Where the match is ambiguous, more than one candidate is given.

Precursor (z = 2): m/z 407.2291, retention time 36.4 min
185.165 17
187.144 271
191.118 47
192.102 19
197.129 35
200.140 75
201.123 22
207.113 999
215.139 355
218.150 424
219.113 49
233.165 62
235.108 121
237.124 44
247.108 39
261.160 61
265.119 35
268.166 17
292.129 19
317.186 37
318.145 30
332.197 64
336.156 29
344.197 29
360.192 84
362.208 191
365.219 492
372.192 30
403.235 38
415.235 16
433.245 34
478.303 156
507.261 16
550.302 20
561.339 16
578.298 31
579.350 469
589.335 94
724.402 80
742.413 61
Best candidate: AYTLFAK
Estimated confidence: confident, 99%
Alternative assignments: none in contention
Modifications: none
Calculated monoisotopic mass: 812.4432 Da
Explained intensity: 91%
Bonds covered: 5 of 6
Species: Chlorobaculum tepidum
Interpreted peaks: 207.113 is a2, 365.219 is y3, 579.350 is y5, 218.150 is y2, 215.139 is int. TL, 187.144 is int. TL-CO, 362.208 is int. TLF, 478.303 is y4, 235.108 is b2, 724.402 is y6-H2O, 200.140 is y2-H2O, 332.197 is int. LFA, 233.165 is int. LF-CO, 742.413 is y6, 261.160 is int. LF, 219.113 is int. FA, 191.118 is int. FA-CO, 237.124 is int. YT-CO, 247.108 is int. YT-H2O, 197.129 is int. TL-H2O, 265.119 is int. YT, 433.245 is int. TLFA, 578.298 is b5-H2O, 318.145 is b3-H2O, 336.156 is b3, 344.197 is int. TLF-H2O, 201.123 is y2-NH3, 561.339 is y5-H2O

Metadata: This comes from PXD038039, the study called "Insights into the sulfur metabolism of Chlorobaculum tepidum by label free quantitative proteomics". This sample is of Chlorobaculum tepidum TLS origin. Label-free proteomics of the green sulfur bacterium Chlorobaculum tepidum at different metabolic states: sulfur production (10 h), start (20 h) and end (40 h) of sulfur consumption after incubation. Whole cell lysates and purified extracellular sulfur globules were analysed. Experimental condition: material: extracellular sulfur globules; time: 40 hours post incubation. Enzyme used for proteolysis: trypsin. For these spectra the fragmentation method was HCD.